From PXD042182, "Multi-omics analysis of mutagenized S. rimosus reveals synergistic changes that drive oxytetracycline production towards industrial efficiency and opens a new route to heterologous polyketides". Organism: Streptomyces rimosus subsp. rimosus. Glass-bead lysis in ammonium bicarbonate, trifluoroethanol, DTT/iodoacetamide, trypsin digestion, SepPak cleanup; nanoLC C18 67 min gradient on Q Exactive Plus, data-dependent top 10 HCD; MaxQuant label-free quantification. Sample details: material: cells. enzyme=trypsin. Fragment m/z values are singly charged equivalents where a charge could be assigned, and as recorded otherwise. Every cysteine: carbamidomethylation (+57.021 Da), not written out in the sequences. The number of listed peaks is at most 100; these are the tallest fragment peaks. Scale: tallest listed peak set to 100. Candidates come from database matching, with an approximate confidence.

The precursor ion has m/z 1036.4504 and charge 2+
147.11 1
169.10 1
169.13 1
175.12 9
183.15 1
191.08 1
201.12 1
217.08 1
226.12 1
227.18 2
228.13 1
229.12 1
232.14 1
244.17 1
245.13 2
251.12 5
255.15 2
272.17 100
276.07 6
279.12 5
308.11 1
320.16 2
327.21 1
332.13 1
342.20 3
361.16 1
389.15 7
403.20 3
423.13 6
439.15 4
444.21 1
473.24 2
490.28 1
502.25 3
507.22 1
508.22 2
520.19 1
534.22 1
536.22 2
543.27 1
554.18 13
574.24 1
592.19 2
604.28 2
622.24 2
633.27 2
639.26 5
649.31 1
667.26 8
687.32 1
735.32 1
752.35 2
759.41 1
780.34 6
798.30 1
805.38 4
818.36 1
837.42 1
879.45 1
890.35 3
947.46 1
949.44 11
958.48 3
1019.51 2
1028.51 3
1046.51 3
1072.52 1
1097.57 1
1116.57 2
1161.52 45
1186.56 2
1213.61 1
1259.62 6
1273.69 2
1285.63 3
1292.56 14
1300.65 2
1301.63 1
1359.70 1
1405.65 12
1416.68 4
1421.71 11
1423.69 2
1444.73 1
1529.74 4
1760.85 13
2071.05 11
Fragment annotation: 175.12: y1, 272.17: y2, 805.38: y7, 949.44: y9, 1161.52: y11, 1292.56: y12, 1405.65: y13, 279.12: b2, 439.15: b3, 554.18: b4, 667.26: b5, 780.34: b6, 255.15: y2-NH3, 251.12: a2, 639.26: a5, 752.35: a6, 201.12: int(DI-CO), 227.18: int(IL), 229.12: int(DI), 245.13: int(LM), 276.07: int(CD), 308.11: int(FC), 342.20: int(DIL), 389.15: int(CDI), 423.13: int(FCD), 473.24: int(DILM), 534.22: int(PSYAD), 536.22: int(FCDI)
Putative peptide: MFCDILMPDGSPSYADPR - 99%
Modified residues: only the fixed ones
Elemental formula: C89H134N22O29S3
Explained intensity: 68%
Source protein: Glutamine synthetase 2 (glnA2, A0ABY3Z964)
Location: 91-108
Measured neutral mass: 2070.886 Da